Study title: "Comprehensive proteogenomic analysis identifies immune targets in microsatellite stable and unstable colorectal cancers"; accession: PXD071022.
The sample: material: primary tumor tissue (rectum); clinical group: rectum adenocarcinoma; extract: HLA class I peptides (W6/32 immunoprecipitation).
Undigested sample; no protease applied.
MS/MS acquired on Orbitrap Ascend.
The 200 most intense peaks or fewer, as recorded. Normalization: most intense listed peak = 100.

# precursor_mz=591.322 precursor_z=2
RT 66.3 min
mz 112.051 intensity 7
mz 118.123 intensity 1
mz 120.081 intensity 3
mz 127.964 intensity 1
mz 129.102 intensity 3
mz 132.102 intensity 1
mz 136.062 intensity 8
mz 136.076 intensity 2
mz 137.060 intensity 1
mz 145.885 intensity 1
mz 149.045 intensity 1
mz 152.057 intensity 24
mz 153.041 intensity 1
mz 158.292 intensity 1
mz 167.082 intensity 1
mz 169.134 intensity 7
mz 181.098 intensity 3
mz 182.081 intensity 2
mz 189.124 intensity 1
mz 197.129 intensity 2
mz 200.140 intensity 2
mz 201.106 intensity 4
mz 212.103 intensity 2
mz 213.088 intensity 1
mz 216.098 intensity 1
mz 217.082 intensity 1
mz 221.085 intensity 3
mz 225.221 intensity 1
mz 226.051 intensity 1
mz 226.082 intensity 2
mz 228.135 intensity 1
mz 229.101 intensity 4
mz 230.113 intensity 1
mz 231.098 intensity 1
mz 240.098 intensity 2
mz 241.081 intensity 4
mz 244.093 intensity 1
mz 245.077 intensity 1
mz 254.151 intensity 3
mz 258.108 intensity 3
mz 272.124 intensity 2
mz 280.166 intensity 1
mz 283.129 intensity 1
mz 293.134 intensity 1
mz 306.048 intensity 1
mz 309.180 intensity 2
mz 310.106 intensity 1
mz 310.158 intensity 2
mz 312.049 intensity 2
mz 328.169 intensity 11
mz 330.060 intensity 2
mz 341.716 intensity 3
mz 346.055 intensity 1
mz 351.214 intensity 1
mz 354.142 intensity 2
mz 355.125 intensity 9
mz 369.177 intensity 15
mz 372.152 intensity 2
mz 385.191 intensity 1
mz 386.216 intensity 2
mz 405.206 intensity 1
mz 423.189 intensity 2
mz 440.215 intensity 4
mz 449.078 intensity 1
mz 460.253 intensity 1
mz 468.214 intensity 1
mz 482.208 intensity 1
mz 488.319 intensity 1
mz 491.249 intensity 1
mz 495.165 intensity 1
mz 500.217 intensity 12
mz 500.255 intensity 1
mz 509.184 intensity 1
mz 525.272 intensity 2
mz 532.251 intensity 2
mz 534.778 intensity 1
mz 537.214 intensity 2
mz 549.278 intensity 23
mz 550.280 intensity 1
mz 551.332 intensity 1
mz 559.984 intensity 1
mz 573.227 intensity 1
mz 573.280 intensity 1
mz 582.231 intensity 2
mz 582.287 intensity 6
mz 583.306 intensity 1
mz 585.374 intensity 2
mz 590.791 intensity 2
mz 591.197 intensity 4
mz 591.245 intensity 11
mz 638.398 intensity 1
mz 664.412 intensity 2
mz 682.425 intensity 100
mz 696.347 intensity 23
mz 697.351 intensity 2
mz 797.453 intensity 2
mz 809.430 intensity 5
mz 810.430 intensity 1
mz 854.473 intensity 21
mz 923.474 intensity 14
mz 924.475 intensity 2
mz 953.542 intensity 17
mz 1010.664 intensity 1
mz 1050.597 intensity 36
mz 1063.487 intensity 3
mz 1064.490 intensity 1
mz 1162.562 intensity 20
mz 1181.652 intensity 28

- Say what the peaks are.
  132.102 (y1), 169.134 (internal PV-CO), 197.129 (internal PV), 201.106 (a2), 213.088 (internal DP), 229.101 (b2), 254.151 (internal PVG), 272.124 (internal VGD), 310.158 (b3-H2O), 328.169 (b3), 341.716 (y6²⁺), 351.214 (internal PPR), 369.177 (internal PVGD), 385.191 (b4), 482.208 (b5-H2O), 488.319 (y4), 500.217 (b5), 551.332 (internal PPRTV), 585.374 (y5), 664.412 (y6-H2O), 682.425 (y6), 797.453 (y7), 854.473 (y8), 953.542 (y9), 1050.597 (y10)

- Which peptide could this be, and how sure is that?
  MPVGDPPRTVL
Reliability: 99%

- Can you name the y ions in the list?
  y1, y4, y5, y6, y7, y8, y9 and y10.

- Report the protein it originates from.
  Epithelial splicing regulatory protein 2 (ESRP2, Q9H6T0), residues 708 to 718.

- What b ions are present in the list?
  b2, b3, b4 and b5.

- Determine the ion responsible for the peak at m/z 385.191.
  m/z 385.191, ion b4, the first 4 residues (MPVG), charge 1+.